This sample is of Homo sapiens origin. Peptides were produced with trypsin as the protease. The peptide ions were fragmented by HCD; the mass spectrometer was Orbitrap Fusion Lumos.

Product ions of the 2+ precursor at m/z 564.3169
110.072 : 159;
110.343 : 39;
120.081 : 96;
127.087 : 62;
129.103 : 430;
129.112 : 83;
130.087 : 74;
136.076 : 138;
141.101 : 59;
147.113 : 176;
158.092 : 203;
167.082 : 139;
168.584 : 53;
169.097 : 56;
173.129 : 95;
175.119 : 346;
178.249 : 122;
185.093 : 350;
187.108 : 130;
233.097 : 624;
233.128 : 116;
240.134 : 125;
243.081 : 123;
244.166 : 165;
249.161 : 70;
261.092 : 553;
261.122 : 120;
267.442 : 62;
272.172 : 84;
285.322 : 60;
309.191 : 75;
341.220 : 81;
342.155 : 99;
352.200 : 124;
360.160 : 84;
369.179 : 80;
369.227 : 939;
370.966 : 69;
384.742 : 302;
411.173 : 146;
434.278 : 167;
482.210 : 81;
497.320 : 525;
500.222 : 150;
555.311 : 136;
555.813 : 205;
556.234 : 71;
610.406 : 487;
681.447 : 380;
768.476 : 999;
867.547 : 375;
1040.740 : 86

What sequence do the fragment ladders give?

Charge 2+ and m/z 564.3169 put the neutral mass of the precursor at 1126.619 Da.

y series, read from the C-terminus, starting from water plus a proton (19.018):
y1 175.119: +156.101 = R
y2 272.172: +97.053 = P
y3 369.227: +97.055 = P
y4 497.320: +128.093 = K
y5 610.406: +113.086 = L/I
y6 681.447: +71.041 = A
y7 768.476: +87.029 = S
y8 867.547: +99.071 = V
What remains between the final y ion and the whole peptide (MH+)? 260.08 = a gap that could be E + M

Reading the b ions from the N-terminus, with a proton (1.007) as the start:
b2 261.092: +260.085 = a gap that could be E + M
b3 360.160: +99.068 = V

Reading, N- to C-terminus: (260.085 Da)VSALKPPR (unresolved stretches are given as masses). L = Leu or Ile.

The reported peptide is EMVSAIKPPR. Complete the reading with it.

260.085 Da is EM, whose residues add up to 260.083.
Whole peptide: calculated 1126.617 Da, measured 1126.619.

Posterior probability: 99%
Ions assigned: 158.092: y1-NH3+, 169.097: internal VS-H2O, 175.119: y1+, 187.108: internal VS, 233.097: a2+, 243.081: b2-H2O+, 261.092: b2+, 272.172: y2+, 341.220: y6++, 352.200: y3-NH3+, 360.160: b3+, 369.227: y3+, 384.742: y7++, 434.278: y8++, 497.320: y4+, 500.222: b5-H2O+, 555.311: precursor-H2O++, 555.813: precursor-NH3++, 610.406: y5+, 681.447: y6+, 768.476: y7+, 867.547: y8+